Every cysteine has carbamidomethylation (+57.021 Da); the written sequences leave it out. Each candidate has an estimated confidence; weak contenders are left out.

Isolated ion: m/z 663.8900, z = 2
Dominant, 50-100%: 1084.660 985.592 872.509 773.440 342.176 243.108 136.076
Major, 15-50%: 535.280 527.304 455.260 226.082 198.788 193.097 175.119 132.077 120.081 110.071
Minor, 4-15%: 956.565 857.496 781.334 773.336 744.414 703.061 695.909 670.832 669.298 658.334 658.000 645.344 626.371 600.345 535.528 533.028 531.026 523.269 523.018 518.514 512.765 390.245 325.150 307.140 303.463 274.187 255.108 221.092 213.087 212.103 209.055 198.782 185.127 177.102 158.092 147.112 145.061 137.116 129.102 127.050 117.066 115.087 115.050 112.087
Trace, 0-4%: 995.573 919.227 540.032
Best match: NQVLVFVHSRK, 90%
Mods: none
Error: +6.5 ppm
Explained intensity: 54%
Protein match: U5 small nuclear ribonucleoprotein 200 kDa helicase (SNRNP200, O75643)
Location: 719-729
Organism: Homo sapiens
Neutral mass: 1325.765 Da
Residues whose order the peaks leave open: N1-Q2, S9-R10
Ion assignments: y1 at 147.11, y3 at 390.25, y4 at 527.30, y5 at 626.37, y6 at 773.44, y7 at 872.51, y8 at 985.59, y9 at 1084.66, b2 at 243.11, b3 at 342.18, b4 at 455.26, y1-H2O at 129.10, b2-NH3 at 226.08, b3-NH3 at 325.15, imm H at 110.07, imm R-NH3 at 112.09, imm F at 120.08

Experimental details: The sample was sourced from Homo sapiens. Protein digestion was performed with trypsin. The peptide ions were fragmented by HCD.